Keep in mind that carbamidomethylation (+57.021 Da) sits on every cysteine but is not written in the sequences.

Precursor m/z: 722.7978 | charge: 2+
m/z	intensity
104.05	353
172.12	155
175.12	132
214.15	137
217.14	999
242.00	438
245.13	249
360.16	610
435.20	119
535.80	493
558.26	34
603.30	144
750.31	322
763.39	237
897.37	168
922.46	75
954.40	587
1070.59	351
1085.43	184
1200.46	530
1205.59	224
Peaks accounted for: {"175.12": "y1+", "435.20": "y3+", "750.31": "y6+", "897.37": "y7+", "954.40": "y8+", "1085.43": "y9+", "1200.46": "y10+", "245.13": "b2+", "360.16": "b3+", "217.14": "a2+", "104.05": "immonium M"}
First choice: MLDMGFAEDMER
Probability correct: 0.99
Calculated mass: 1443.5833 Da; Precursor error: -1.5 ppm; Backbone bonds with an ion: 7 of 11; From protein: ATP-dependent DEAD-box RNA helicase require for 50S ribosomal subunit biogenesis (srmB, Q88ED3); Precursor neutral mass: 1443.581 Da

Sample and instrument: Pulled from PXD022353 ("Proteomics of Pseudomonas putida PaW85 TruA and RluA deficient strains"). Sample organism: Pseudomonas putida KT2440. Recorded for this sample: strain: PaW85 (KT2440 isogenic); material: whole cells; genotype: truA deletion; medium: M9 glucose + casamino acids; time: mid-log phase. Protease used: trypsin. Tandem mass spectra were obtained on LTQ Orbitrap XL.